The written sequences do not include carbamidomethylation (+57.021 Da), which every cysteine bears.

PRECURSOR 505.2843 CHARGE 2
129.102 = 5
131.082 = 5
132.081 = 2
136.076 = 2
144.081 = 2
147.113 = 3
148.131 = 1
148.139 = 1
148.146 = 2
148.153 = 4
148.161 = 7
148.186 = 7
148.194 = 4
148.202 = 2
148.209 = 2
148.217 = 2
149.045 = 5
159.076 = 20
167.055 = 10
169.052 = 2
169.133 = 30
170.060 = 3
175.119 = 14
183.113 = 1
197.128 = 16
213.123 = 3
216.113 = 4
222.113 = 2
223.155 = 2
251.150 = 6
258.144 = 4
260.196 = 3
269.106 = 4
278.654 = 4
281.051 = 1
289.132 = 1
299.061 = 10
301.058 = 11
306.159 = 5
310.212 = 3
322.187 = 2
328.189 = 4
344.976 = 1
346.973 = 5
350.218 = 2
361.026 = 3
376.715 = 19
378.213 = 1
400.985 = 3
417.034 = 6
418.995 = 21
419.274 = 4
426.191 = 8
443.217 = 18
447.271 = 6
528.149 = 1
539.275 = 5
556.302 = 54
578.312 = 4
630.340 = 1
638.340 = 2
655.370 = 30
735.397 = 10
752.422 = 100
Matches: {"TGVPVLHMR": 0.99}
Formula: C44H76N14O11S
Precursor error: +0.2 ppm
Cleavages seen: 7 of 8
Measured neutral mass: 1008.554 Da
Stretches of unproven order: T1-G2
Marked peaks:
a(2) 131.082
b(2) 159.076
internal VP-CO 169.133
y(1) 175.119
internal VP 197.128
internal LH-CO 223.155
internal LH 251.150
b(3) 258.144
internal HM 269.106
y(4) 2+ 278.654
y(2)-NH3 289.132
y(2) 306.159
internal PVL 310.212
y(5) 2+ 328.189
internal VLH 350.218
y(6) 2+ 376.715
y(3)-NH3 426.191
y(3) 443.217
internal PVLH 447.271
y(4)-NH3 539.275
y(4) 556.302
internal PVLHM 578.312
y(5)-NH3 638.340
y(5) 655.370
y(6)-NH3 735.397
y(6) 752.422

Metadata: Proteins were proteolysed with trypsin. MS used: Orbitrap Fusion.